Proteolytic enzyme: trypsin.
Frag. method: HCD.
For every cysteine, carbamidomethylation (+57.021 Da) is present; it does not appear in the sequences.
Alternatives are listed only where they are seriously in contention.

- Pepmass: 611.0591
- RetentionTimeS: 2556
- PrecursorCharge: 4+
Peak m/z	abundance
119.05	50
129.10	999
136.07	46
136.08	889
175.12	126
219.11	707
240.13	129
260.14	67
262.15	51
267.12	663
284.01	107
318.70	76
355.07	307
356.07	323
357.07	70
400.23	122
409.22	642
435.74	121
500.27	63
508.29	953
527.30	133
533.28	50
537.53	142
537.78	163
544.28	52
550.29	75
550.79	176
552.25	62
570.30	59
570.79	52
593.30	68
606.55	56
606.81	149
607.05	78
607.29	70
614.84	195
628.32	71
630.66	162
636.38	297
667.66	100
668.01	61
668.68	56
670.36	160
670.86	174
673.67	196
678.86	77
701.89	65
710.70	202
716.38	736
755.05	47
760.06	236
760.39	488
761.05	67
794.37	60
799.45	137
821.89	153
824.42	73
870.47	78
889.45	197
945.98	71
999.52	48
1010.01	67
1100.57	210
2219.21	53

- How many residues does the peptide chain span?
  19 residues in total.

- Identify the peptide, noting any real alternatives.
  YMKELEQYQKTEAYKVFSR [very high, 99%]

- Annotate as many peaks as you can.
  175.12 y1 | 262.15 y2 | 409.22 y3 | 508.29 y4 | 636.38 y5 | 318.70 y5 2+ | 799.45 y6 | 400.23 y6 2+ | 870.47 y7 | 435.74 y7 2+ | 999.52 y8 | 500.27 y8 2+ | 1100.57 y9 | 550.79 y9 2+ | 614.84 y10 2+ | 678.86 y11 2+ | 760.39 y12 2+ | 824.42 y13 2+ | 630.66 y15 3+ | 1010.01 y16 2+ | 673.67 y16 3+ | 716.38 y17 3+ | 537.53 y17 4+ | 760.06 y18 3+ | 570.30 y18 4+ | 552.25 b4 | 794.37 b6 | 821.89 b13 2+ | 670.36 y11-NH3 2+ | 267.12 a2 | 606.55 p-H2O 4+ | 606.81 p-NH3 4+ | 260.14 internal-MK | 136.08 imm(Y) | 537.78 y17 4+ isotope | 670.86 y11-NH3 2+ isotope